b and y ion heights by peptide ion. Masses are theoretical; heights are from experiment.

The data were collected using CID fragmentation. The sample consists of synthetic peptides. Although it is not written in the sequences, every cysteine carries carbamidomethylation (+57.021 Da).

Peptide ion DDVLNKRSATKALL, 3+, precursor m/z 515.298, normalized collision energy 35
• 607.883 → 100.0 [y11++],
• 500.265 → 62.8 [b9++],
• 551.341 → 43.2 [y10++],
• 657.417 → 41.3 [y12++],
• 494.319 → 40.5 [y9++],
• 706.896 → 36.2 [b13++],
• 614.836 → 34.0 [b11++],
• 650.354 → 32.3 [b12++],
• 330.130 → 16.1 [b3],
• 231.061 → 13.4 [b2],
• 430.272 → 12.6 [y8++],
• 245.186 → 8.2 [y2],
• 714.930 → 7.9 [y13++],
• 421.230 → 7.1 [b7++],
• 557.257 → 6.8 [b5],
• 703.435 → 6.2 [y7],
• 444.318 → 5.7 [y4],
• 550.788 → 5.0 [b10++],
• 545.366 → 4.5 [y5],
• 443.214 → 4.3 [b4],
• 616.403 → 3.6 [y6],
• 464.746 → 2.9 [b8++],
• 685.352 → 2.3 [b6],
• 859.536 → 1.2 [y8],
• 316.223 → 1.1 [y3],
• 343.179 → 0.9 [b6++],
• 841.453 → 0.8 [b7],
• 999.522 → 0.8 [b9],
• 273.186 → 0.3 [y5++],
• 1100.569 → 0.3 [b10],
• 1101.674 → 0.3 [y10],
• 308.705 → 0.2 [y6++],
• 928.485 → 0.2 [b8],
• 987.631 → 0.1 [y9],
• 1228.664 → 0.1 [b11],
• 1428.853 → 0.1 [y13]

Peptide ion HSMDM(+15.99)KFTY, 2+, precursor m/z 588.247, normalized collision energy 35
• 497.710 → 100.0 [b8++],
• 471.166 → 45.7 [b4],
• 705.328 → 34.9 [y5],
• 746.296 → 29.0 [b6],
• 283.129 → 28.2 [y2],
• 951.395 → 24.9 [y7],
• 1038.427 → 22.4 [y8],
• 447.186 → 22.0 [b7++],
• 225.098 → 16.7 [b2],
• 618.201 → 12.4 [b5],
• 893.364 → 10.8 [b7],
• 430.197 → 10.7 [y3],
• 820.355 → 7.3 [y6],
• 182.081 → 6.2 [y1],
• 558.292 → 5.1 [y4],
• 356.139 → 4.2 [b3],
• 994.412 → 3.3 [b8],
• 519.717 → 2.3 [y8++],
• 373.652 → 2.0 [b6++],
• 476.201 → 1.9 [y7++],
• 410.681 → 1.0 [y6++],
• 309.604 → 0.7 [b5++]

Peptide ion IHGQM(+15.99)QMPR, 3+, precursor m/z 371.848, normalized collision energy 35
• 272.172 → 100.0 [y2],
• 356.166 → 63.9 [b6++],
• 403.212 → 62.8 [y3],
• 421.686 → 60.9 [b7++],
• 531.271 → 40.9 [y4],
• 292.136 → 35.2 [b5++],
• 339.657 → 23.5 [y5++],
• 436.230 → 16.5 [b4],
• 711.324 → 7.6 [b6],
• 583.266 → 5.3 [b5],
• 266.139 → 4.6 [y4++],
• 432.197 → 4.5 [y7++],
• 308.172 → 3.2 [b3],
• 136.589 → 2.9 [y2++],
• 175.119 → 2.8 [y1],
• 500.726 → 2.7 [y8++],
• 202.110 → 1.7 [y3++],
• 678.306 → 1.4 [y5],
• 842.365 → 1.2 [b7],
• 470.212 → 1.1 [b8++],
• 218.619 → 0.6 [b4++],
• 126.079 → 0.1 [b2++]

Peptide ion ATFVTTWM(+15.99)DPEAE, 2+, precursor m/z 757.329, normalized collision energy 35
• 893.335 → 100.0 [y7],
• 1095.430 → 82.3 [y9],
• 994.382 → 71.3 [y8],
• 707.255 → 51.1 [y6],
• 560.220 → 34.2 [y5],
• 621.324 → 33.3 [b6],
• 419.229 → 29.4 [b4],
• 954.439 → 29.1 [b8],
• 1069.466 → 28.3 [b9],
• 520.277 → 25.0 [b5],
• 1295.561 → 22.4 [b11],
• 445.193 → 20.5 [y4],
• 807.404 → 19.2 [b7],
• 1366.598 → 18.2 [b12],
• 1194.498 → 7.7 [y10],
• 320.160 → 6.9 [b3],
• 219.098 → 3.7 [y2],
• 348.140 → 3.1 [y3],
• 1166.519 → 1.8 [b10],
• 1442.614 → 0.3 [y12],
• 1341.567 → 0.1 [y11]

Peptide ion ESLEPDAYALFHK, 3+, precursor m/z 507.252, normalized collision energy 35
• 531.274 → 100.0 [y9++],
• 595.796 → 12.5 [y10++],
• 652.338 → 2.8 [y11++],
• 284.172 → 0.9 [y2],
• 425.235 → 0.3 [y7++],
• 695.854 → 0.2 [y12++],
• 482.748 → 0.2 [y8++],
• 544.324 → 0.2 [y4],
• 217.082 → 0.2 [b2],
• 459.209 → 0.1 [b4],
• 687.322 → 0.1 [b12++],
• 330.166 → 0.1 [b3],
• 849.462 → 0.1 [y7],
• 431.240 → 0.1 [y3],
• 671.288 → 0.1 [b6],
• 778.425 → 0.1 [y6],
• 615.361 → 0.1 [y5],
• 147.113 → 0.1 [y1],
• 216.124 → 0.1 [y3++],
• 1061.542 → 0.1 [y9],
• 742.325 → 0.1 [b7],
• 308.184 → 0.1 [y5++],
• 389.716 → 0.1 [y6++],
• 556.261 → 0.1 [b5]

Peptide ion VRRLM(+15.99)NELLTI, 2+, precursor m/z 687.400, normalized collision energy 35
• 458.245 → 100.0 [b7++],
• 571.329 → 87.6 [b9++],
• 621.853 → 67.6 [b10++],
• 412.278 → 46.9 [b3],
• 637.866 → 41.3 [y10++],
• 514.787 → 36.8 [b8++],
• 233.150 → 21.4 [y2],
• 525.362 → 21.4 [b4],
• 393.724 → 11.5 [b6++],
• 1118.624 → 9.1 [y9],
• 672.397 → 8.8 [b5],
• 786.440 → 5.7 [b6],
• 256.177 → 5.6 [b2],
• 1141.651 → 3.9 [b9],
• 915.483 → 3.8 [b7],
• 962.523 → 3.7 [y8],
• 459.318 → 3.4 [y4],
• 1028.567 → 2.4 [b8],
• 702.403 → 2.1 [y6],
• 346.234 → 1.5 [y3],
• 849.439 → 1.0 [y7]

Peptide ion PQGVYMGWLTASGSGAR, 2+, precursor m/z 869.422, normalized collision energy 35
• 1062.533 → 100.0 [y11],
• 1356.636 → 83.2 [y13],
• 1193.573 → 60.2 [y12],
• 706.348 → 56.8 [y8],
• 819.432 → 49.9 [y9],
• 1512.726 → 41.8 [y15],
• 1005.511 → 33.4 [y10],
• 534.263 → 21.5 [y6],
• 605.300 → 20.6 [y7],
• 1032.497 → 19.7 [b9],
• 676.312 → 18.2 [b6],
• 919.413 → 16.8 [b8],
• 382.208 → 15.8 [b4],
• 733.334 → 15.0 [b7],
• 820.896 → 13.3 [y16++],
• 545.272 → 12.4 [b5],
• 447.231 → 8.7 [y5],
• 1455.705 → 8.6 [y14],
• 1204.582 → 7.9 [b11],
• 283.140 → 7.4 [b3],
• 1133.545 → 6.0 [b10],
• 1563.726 → 5.3 [b16],
• 1291.614 → 5.1 [b12],
• 756.867 → 5.1 [y15++],
• 728.356 → 3.0 [y14++],
• 390.210 → 2.9 [y4],
• 303.178 → 2.9 [y3],
• 1435.667 → 1.7 [b14],
• 597.290 → 1.4 [y12++],
• 410.220 → 0.8 [y9++],
• 1348.635 → 0.7 [b13],
• 1640.785 → 0.6 [y16],
• 1492.689 → 0.4 [b15],
• 503.259 → 0.4 [y10++],
• 246.156 → 0.2 [y2]

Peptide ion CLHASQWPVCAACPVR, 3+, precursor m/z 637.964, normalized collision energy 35
• 620.273 → 100.0 [b10++],
• 515.252 → 99.9 [y9++],
• 833.376 → 80.6 [y7],
• 540.258 → 60.1 [b9++],
• 490.724 → 53.1 [b8++],
• 531.271 → 50.4 [y4],
• 883.388 → 47.4 [b7],
• 602.308 → 45.9 [y5],
• 691.311 → 39.4 [b12++],
• 417.191 → 32.0 [y7++],
• 869.387 → 27.9 [b15++],
• 673.345 → 27.5 [y6],
• 771.326 → 27.3 [b13++],
• 442.198 → 26.1 [b7++],
• 655.792 → 26.0 [b11++],
• 371.240 → 24.7 [y3],
• 608.292 → 19.9 [y10++],
• 1079.509 → 13.4 [b9],
• 1029.497 → 11.0 [y9],
• 932.444 → 10.3 [y8],
• 697.309 → 8.2 [b6],
• 715.837 → 6.0 [y12++],
• 482.218 → 4.5 [b4],
• 980.441 → 4.0 [b8],
• 751.356 → 3.8 [y13++],
• 569.250 → 3.6 [b5],
• 411.181 → 3.5 [b3],
• 876.427 → 2.8 [y15++],
• 349.158 → 2.7 [b6++],
• 266.139 → 2.5 [y4++],
• 672.321 → 2.5 [y11++],
• 337.176 → 2.1 [y6++],
• 285.129 → 1.6 [b5++],
• 274.122 → 1.5 [b2],
• 274.187 → 1.5 [y2],
• 206.094 → 0.4 [b3++],
• 186.124 → 0.3 [y3++],
• 1239.540 → 0.2 [b10],
• 1381.614 → 0.2 [b12],
• 1310.577 → 0.1 [b11]

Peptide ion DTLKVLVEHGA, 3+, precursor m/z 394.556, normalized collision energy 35
• 483.293 → 100.0 [y9++],
• 512.246 → 48.7 [y5],
• 413.178 → 32.9 [y4],
• 426.751 → 24.3 [y8++],
• 217.082 → 19.1 [b2],
• 313.169 → 18.7 [y6++],
• 557.329 → 18.1 [b5],
• 256.627 → 17.5 [y5++],
• 670.413 → 13.5 [b6],
• 335.710 → 10.8 [b6++],
• 385.245 → 8.3 [b7++],
• 362.703 → 5.7 [y7++],
• 625.330 → 4.3 [y6],
• 284.135 → 4.0 [y3],
• 458.261 → 3.6 [b4],
• 533.816 → 3.4 [y10++],
• 724.399 → 2.2 [y7],
• 330.166 → 2.0 [b3],
• 546.806 → 1.9 [b10++],
• 518.295 → 1.7 [b9++],
• 147.076 → 0.9 [y2],
• 279.168 → 0.9 [b5++],
• 207.093 → 0.7 [y4++],
• 449.766 → 0.6 [b8++],
• 769.482 → 0.2 [b7],
• 142.571 → 0.1 [y3++],
• 852.494 → 0.1 [y8],
• 898.524 → 0.1 [b8]

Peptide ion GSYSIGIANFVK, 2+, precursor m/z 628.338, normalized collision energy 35
• 748.435 → 100.0 [y7],
• 749.383 → 39.8 [b8],
• 578.330 → 33.4 [y5],
• 507.293 → 23.7 [y4],
• 508.240 → 19.3 [b5],
• 691.414 → 14.3 [y6],
• 599.827 → 13.4 [y11++],
• 678.346 → 12.7 [b7],
• 861.519 → 12.1 [y8],
• 1109.563 → 10.9 [b11],
• 556.311 → 10.8 [y10++],
• 948.551 → 9.7 [y9],
• 393.250 → 7.1 [y3],
• 395.156 → 4.7 [b4],
• 565.262 → 4.5 [b6],
• 863.426 → 4.4 [b9],
• 1010.494 → 3.7 [b10],
• 246.181 → 2.2 [y2],
• 1111.615 → 1.0 [y10],
• 308.124 → 0.9 [b3],
• 431.263 → 0.5 [y8++],
• 474.779 → 0.4 [y9++],
• 346.211 → 0.2 [y6++]